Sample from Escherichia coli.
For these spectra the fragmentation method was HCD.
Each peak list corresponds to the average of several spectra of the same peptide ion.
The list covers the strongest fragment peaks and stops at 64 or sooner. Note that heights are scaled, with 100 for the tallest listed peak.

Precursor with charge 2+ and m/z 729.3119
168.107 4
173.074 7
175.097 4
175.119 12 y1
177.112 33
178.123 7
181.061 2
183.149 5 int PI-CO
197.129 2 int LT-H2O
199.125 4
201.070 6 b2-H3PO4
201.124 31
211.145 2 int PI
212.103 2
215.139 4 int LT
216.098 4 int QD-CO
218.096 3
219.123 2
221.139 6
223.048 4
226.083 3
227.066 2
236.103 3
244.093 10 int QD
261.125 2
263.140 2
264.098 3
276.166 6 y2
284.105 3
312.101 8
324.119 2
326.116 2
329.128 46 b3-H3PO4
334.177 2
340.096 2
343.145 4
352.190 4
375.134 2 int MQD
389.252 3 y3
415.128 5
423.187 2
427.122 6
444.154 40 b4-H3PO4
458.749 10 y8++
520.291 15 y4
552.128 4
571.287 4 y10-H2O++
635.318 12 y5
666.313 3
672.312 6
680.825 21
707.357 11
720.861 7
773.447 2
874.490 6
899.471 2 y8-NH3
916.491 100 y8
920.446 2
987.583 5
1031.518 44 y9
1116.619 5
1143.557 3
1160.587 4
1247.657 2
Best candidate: S[Phospho]MQDPIADMLTR
Posterior probability: 99%
Competing matches: none close
Mods: phosphorylation on S1 | Explained intensity: 57% | Source protein: Small ribosomal subunit protein uS8 (rpsH, P0A7W7) | Protein positions: 2-13 | Protein's organism: Escherichia coli | Stretches of unproven order: S1-Q3, P5-A7